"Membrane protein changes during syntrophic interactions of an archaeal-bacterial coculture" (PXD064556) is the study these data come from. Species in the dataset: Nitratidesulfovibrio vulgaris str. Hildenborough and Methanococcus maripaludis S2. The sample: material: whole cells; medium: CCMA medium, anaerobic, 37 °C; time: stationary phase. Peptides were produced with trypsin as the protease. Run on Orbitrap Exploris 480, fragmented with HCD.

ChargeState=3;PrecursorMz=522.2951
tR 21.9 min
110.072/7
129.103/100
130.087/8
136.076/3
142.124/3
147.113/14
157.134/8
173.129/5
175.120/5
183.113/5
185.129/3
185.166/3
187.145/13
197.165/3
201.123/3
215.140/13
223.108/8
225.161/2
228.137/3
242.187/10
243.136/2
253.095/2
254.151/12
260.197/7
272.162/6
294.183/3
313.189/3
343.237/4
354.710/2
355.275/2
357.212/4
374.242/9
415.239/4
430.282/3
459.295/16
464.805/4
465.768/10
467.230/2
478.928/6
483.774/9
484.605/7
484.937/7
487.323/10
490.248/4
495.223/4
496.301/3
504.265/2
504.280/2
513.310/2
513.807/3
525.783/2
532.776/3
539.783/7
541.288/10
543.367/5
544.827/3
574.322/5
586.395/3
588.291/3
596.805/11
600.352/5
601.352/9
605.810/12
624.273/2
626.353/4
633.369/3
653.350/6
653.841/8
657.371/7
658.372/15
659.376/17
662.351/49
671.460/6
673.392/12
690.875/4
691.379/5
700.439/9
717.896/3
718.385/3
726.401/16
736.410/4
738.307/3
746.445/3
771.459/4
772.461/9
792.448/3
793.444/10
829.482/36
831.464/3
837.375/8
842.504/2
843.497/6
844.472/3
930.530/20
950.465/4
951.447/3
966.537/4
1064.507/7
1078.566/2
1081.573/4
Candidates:
#1 LKIEDHENVLNLK [very strong, 99%]
PTMs: none
Theoretical neutral mass: 1563.8621 Da
Precursor error: +0.9 ppm
Matched intensity: 53%
Bonds covered: 12 of 12
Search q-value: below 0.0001
Taxon: Methanococcus maripaludis
Neutral mass: 1563.863 Da
Identified fragments:
immonium H 110.072
y1-H2O 129.103
y1-NH3 130.087
y1 147.113
b2-NH3 225.161
b2 242.187
y2 260.197
b3 355.275
y3-NH3 357.212
y3 374.242
y7²⁺ 415.239
y8²⁺ 483.774
y12³⁺ 484.605
y12³⁺ 13C 484.937
y4 487.323
b8²⁺ 490.248
int. IEDH 495.223
y9-NH3²⁺ 532.776
b9²⁺ 539.783
y9²⁺ 541.288
y5 586.395
y10-H2O²⁺ 596.805
y10²⁺ 605.810
b11²⁺ 653.350
y11-NH3²⁺ 653.841
y11²⁺ 662.351
y6 700.439
y12-NH3²⁺ 717.896
b6-H2O 718.385
y12²⁺ 726.401
b6 736.410
y7 829.482
y8 966.537
b9 1078.566
y9 1081.573